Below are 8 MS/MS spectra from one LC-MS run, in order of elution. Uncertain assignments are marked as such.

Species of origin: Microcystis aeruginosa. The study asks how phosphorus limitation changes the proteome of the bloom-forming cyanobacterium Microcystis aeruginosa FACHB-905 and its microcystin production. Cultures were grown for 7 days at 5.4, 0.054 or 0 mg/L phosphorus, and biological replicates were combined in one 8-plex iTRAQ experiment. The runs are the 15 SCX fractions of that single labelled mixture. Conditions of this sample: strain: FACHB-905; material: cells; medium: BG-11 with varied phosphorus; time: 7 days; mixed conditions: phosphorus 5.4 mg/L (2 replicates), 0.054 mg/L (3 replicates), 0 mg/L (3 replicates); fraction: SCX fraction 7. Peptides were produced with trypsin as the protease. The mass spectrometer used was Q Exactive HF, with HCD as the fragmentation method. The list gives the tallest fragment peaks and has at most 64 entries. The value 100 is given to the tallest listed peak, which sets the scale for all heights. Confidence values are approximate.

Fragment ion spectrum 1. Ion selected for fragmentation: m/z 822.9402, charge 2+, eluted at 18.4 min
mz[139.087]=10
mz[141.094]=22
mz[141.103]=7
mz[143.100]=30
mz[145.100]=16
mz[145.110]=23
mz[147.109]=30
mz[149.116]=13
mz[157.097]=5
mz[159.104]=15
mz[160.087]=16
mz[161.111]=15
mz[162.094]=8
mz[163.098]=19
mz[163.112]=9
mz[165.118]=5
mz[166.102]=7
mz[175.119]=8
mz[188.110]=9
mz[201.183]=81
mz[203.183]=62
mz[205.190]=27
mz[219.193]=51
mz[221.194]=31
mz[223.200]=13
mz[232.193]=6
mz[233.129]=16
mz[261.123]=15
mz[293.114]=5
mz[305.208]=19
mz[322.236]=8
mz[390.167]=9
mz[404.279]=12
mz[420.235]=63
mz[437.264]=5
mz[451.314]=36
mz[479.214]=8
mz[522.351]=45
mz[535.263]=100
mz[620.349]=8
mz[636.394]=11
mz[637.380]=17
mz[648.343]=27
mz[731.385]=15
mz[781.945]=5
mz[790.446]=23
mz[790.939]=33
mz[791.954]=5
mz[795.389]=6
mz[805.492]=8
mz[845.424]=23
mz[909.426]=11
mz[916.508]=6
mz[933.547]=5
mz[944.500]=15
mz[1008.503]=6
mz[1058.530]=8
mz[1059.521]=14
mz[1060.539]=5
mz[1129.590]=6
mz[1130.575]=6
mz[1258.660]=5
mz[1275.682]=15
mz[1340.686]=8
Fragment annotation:
451.314 y1 +K[iTRAQ8plex]
522.351 y2 +A
637.380 y3 +N[Deamidated]
420.235 b1 +[iTRAQ8plex]-D
535.263 b2 +D
648.343 b3 +L
795.389 b4 +M[Oxidation]
909.426 b5 +N
1008.503 b6 +V
731.385 b4-64
845.424 b5-64
1059.521 b7-64
620.349 a3
790.939 p-64(2+)
305.208 cleaved tag
Likeliest peptide: [iTRAQ8plex]-DDLM[Oxidation]NVN[Deamidated]AK[iTRAQ8plex], 90%; [iTRAQ8plex]-DDLM[Oxidation]NVNAK[iTRAQ8plex] via the M+1 peak, 5%

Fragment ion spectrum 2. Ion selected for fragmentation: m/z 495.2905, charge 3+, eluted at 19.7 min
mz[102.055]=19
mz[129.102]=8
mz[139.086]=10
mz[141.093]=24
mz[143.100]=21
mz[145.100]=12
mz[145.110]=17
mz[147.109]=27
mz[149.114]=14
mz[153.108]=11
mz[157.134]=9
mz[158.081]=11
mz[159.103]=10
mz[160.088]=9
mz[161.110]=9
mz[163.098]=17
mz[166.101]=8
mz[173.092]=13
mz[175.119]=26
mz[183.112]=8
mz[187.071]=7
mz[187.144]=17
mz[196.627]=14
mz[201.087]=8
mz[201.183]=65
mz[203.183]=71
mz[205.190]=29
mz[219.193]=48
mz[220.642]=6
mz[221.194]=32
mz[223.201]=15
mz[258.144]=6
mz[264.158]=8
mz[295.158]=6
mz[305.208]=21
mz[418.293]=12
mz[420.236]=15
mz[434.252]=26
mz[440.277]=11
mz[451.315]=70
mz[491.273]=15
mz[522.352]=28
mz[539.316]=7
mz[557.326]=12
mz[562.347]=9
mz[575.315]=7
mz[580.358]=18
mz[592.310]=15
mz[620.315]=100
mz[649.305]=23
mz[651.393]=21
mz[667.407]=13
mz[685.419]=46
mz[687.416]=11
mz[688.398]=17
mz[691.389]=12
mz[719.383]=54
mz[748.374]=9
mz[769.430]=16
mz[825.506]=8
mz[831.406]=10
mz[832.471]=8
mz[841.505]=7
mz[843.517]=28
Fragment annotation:
451.315 y1 +K[iTRAQ8plex]
580.358 y2 +E
651.393 y3 +A
434.252 b1 +[iTRAQ8plex]-E
491.273 b2 +G
620.315 b3 +E
719.383 b4 +V
832.471 b5 +I
562.347 y2-18
691.389 a4
102.055 Imm-E
305.208 cleaved tag
Likeliest peptide: [iTRAQ8plex]-EGEVIAEK[iTRAQ8plex] via the M+1 peak, 99%

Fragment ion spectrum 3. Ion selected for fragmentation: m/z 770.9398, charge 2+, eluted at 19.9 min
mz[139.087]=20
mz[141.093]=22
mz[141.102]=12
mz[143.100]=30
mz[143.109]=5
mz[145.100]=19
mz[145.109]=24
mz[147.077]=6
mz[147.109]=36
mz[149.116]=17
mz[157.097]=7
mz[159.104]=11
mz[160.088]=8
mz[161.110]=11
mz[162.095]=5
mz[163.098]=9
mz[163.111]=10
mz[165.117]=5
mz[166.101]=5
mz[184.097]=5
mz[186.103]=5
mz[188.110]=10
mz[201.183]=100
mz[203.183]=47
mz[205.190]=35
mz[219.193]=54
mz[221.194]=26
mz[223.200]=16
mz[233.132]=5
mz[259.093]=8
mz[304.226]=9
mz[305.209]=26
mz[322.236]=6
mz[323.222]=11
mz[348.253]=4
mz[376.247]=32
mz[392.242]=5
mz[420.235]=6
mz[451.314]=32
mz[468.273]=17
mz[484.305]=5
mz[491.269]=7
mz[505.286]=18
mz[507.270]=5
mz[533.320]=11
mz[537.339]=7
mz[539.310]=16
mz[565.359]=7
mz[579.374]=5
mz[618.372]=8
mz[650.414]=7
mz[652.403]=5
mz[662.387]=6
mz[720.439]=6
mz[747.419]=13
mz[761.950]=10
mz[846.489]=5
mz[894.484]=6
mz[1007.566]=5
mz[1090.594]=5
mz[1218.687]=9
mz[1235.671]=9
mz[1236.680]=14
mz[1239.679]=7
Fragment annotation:
451.314 y1 +K[iTRAQ8plex]
565.359 y3 +GG
376.247 b1 +[iTRAQ8plex]-A
505.286 b2 +E
618.372 b3 +I
747.419 b4 +E
846.489 b5 +V
348.253 a1
305.209 cleaved tag
Likeliest peptide: [iTRAQ8plex]-AEIEVEGGK[iTRAQ8plex] via the M+1 peak, 85%

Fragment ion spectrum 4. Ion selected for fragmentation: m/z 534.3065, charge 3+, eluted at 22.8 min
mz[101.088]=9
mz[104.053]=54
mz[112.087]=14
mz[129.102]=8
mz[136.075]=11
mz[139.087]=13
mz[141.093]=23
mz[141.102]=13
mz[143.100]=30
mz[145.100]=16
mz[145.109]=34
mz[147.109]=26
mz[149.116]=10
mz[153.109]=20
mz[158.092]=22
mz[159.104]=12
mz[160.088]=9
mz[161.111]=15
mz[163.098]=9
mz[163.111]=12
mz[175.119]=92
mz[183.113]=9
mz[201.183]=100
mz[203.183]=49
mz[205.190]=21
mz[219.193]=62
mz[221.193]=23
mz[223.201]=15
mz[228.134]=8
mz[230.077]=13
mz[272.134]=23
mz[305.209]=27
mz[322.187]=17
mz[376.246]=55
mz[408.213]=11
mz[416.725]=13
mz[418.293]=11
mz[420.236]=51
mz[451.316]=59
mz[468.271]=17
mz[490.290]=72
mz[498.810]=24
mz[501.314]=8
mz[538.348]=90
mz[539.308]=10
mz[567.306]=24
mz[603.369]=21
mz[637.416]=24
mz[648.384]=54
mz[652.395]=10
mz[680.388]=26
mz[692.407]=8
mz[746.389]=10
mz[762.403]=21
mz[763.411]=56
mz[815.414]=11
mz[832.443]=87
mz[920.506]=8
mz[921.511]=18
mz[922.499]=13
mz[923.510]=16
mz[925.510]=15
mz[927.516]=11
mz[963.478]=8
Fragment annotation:
451.316 y1 +K[iTRAQ8plex]
538.348 y2 +S
637.416 y3 +V
376.246 b1 +[iTRAQ8plex]-A
490.290 b2 +N
603.369 b3 +L
832.443 b5 +ND
963.478 b6 +M
815.414 b5-17
104.053 Imm-M
305.209 cleaved tag
Likeliest peptide: [iTRAQ8plex]-ANLNDMVSK[iTRAQ8plex] via the M+1 peak, 99%

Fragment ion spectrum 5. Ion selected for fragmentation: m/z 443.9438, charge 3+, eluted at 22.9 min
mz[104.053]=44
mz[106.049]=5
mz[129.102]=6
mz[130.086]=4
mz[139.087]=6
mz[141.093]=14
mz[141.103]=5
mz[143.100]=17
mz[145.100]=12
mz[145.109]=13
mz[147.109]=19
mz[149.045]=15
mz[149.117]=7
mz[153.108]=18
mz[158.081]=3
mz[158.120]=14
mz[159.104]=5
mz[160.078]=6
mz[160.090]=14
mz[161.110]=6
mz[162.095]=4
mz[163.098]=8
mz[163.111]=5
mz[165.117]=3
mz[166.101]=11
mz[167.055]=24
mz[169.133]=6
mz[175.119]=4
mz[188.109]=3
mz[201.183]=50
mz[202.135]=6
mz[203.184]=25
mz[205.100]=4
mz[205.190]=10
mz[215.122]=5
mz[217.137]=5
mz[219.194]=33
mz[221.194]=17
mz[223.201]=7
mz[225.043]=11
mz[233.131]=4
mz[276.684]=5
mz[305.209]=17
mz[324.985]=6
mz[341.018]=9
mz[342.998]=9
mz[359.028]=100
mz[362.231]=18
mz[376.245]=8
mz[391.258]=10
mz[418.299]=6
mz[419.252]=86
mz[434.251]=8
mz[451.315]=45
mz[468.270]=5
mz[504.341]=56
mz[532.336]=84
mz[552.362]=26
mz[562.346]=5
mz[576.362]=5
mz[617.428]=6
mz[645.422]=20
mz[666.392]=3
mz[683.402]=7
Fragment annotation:
451.315 y1 +K[iTRAQ8plex]
552.362 y2 +T
276.684 y2(2+)
683.402 y3 +M
362.231 b1 +[iTRAQ8plex]-G
419.252 b2 +G
532.336 b3 +L
645.422 b4 +I
391.258 a2
504.341 a3
617.428 a4
104.053 Imm-M
305.209 cleaved tag
Likeliest peptide: [iTRAQ8plex]-GGLIMTK[iTRAQ8plex] via the M+2 peak, 99%

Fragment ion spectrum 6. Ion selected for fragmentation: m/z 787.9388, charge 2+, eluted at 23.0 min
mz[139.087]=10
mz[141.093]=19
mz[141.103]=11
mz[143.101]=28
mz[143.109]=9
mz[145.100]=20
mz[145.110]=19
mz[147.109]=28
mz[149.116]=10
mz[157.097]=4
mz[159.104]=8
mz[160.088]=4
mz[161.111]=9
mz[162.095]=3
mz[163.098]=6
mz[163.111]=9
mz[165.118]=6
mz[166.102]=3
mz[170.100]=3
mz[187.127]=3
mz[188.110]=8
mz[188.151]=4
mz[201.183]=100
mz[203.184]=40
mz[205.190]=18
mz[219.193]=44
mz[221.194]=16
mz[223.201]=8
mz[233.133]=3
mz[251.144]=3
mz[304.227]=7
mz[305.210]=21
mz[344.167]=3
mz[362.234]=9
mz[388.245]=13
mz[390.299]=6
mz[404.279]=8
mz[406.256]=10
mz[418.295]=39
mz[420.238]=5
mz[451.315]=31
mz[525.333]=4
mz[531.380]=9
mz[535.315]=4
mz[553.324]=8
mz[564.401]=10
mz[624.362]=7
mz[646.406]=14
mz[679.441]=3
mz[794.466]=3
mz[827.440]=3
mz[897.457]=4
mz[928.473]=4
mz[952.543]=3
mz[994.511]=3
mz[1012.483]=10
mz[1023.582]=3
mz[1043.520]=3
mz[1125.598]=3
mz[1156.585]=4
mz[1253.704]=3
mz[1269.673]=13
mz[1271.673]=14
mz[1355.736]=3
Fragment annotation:
451.315 y1 +K[iTRAQ8plex]
928.473 y5
1156.585 y7 +LD
418.295 b1 +[iTRAQ8plex]-L
531.380 b2 +L
646.406 b3 +D
994.511 b6 +TSC[Carbamidomethyl]
390.299 a1
305.210 cleaved tag
Likeliest peptide: [iTRAQ8plex]-LLDTSC[Carbamidomethyl]EK[iTRAQ8plex] via the M+1 peak, 40%

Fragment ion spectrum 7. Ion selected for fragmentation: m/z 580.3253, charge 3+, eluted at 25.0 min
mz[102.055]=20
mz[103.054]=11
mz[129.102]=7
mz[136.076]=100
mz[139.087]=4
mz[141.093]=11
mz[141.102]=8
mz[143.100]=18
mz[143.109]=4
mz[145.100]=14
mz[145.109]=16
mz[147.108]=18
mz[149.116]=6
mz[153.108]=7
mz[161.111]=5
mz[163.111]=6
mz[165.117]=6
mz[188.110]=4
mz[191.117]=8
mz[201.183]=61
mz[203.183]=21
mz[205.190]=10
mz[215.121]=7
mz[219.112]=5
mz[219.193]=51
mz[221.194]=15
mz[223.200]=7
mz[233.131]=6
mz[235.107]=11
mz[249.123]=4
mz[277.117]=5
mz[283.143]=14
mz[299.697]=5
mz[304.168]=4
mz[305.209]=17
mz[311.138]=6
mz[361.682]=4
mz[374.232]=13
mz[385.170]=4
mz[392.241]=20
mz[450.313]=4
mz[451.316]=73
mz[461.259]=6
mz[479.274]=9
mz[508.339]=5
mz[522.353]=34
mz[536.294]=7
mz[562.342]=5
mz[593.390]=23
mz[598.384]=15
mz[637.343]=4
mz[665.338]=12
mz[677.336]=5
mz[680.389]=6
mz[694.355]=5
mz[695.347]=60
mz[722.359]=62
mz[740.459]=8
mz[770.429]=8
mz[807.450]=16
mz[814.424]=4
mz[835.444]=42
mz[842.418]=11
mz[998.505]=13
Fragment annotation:
451.316 y1 +K[iTRAQ8plex]
522.353 y2 +A
593.390 y3 +A
740.459 y4 +F
392.241 b1 +[iTRAQ8plex]-S
479.274 b2 +S
536.294 b3 +G
665.338 b4 +E
722.359 b5 +G
835.444 b6 +I
998.505 b7 +Y
461.259 b2-18
637.343 a4
807.450 a6
191.117 int. FA-28
219.112 int. FA
283.143 int. YF-28
311.138 int. YF
102.055 Imm-E
136.076 Imm-Y
305.209 cleaved tag
Likeliest peptide: [iTRAQ8plex]-SSGEGIYFAAK[iTRAQ8plex] via the M+1 peak, 99%

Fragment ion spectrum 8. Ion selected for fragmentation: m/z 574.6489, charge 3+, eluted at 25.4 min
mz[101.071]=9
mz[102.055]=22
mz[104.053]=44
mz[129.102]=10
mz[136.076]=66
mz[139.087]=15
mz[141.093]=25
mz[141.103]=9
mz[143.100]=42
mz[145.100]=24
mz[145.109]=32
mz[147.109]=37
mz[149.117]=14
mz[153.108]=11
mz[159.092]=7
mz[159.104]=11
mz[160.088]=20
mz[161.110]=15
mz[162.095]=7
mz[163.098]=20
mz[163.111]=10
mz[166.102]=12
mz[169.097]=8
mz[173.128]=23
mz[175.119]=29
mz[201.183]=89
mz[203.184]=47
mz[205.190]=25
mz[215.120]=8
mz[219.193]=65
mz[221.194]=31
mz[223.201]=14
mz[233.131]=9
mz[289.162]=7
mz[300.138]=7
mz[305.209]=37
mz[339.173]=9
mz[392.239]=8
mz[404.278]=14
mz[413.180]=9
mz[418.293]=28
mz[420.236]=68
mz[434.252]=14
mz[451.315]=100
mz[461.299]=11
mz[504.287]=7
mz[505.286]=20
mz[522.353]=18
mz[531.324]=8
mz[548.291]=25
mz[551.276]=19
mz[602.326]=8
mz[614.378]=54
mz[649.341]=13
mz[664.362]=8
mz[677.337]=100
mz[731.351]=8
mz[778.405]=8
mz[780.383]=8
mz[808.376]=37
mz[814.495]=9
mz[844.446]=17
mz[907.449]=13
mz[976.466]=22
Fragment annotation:
451.315 y1 +K[iTRAQ8plex]
614.378 y2 +Y
814.495 y4 +SI
420.236 b1 +[iTRAQ8plex]-D
548.291 b2 +Q
677.337 b3 +E
808.376 b4 +M
907.449 b5 +V
976.466 b6-18
392.239 a1
649.341 a3
780.383 a4
101.071 Imm-Q
102.055 Imm-E
104.053 Imm-M
136.076 Imm-Y
305.209 cleaved tag
Likeliest peptide: [iTRAQ8plex]-DQEMVSIYK[iTRAQ8plex] via the M+1 peak, 99%